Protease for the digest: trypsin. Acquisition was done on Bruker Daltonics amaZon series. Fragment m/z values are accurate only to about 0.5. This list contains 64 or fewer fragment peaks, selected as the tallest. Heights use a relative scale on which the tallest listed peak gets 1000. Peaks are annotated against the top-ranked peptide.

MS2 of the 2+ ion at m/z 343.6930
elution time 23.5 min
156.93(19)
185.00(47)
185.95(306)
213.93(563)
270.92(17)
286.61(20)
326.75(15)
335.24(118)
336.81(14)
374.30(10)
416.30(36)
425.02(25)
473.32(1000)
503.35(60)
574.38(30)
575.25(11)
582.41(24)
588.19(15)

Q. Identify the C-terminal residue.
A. The residue is arginine (R).

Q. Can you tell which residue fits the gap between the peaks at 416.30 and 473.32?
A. The match is glycine (G): gap 57.02, residue mass 57.02.

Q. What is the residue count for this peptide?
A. Length: 7 residues.

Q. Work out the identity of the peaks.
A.
  185.95 a2
  213.93 b2
  286.61 y6(2+)
  416.30 y4
  473.32 y5

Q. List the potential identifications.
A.
1. NVGGALR (0.90)

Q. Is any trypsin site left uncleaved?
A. Zero missed sites.